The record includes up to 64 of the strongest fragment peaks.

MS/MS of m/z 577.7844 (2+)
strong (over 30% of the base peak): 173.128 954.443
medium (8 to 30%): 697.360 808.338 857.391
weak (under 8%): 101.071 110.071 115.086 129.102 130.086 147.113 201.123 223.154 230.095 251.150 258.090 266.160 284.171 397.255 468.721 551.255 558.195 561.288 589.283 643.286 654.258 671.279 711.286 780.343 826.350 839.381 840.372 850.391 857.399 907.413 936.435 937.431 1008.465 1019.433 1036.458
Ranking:
* TVPC[Carbamidomethyl]GNELHK | 0.99
Mods: carbamidomethylation on C4; Calculated mass: 1153.5550 Da; Precursor error: -0.6 ppm; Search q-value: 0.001; Neutral mass: 1153.554 Da; Stretches of unproven order: T1-V2, G5-E7
Fragment matches: Imm-H 110.071 | y(1)-H2O 129.102 | y(1)-NH3 130.086 | y(1) 147.113 | a(2) 173.128 | b(2) 201.123 | internal-PC[Carbamidomethyl]-CO 230.095 | internal-PC[Carbamidomethyl] 258.090 | y(2)-H2O 266.160 | y(2) 284.171 | y(3) 397.255 | y(8)-H2O²⁺ 468.721 | internal-PC[Carbamidomethyl]GNE 558.195 | internal-PC[Carbamidomethyl]GNEL 671.279 | y(6) 697.360 | y(7)-H2O 839.381 | y(7)-NH3 840.372 | y(7) 857.391 | y(8)-H2O 936.435 | y(8) 954.443
Further peaks fit a co-eluting peptide: HLNSHFNGET/2 at m/z 578.26, with b(2) 251.150 | b(5) 589.283 | b(7) 850.391 | b(8) 907.413 | b(9) 1036.458

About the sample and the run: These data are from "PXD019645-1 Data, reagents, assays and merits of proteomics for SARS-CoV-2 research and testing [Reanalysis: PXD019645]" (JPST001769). The protein sample was treated with trypsin for digestion. MS instrument: Orbitrap Fusion Lumos.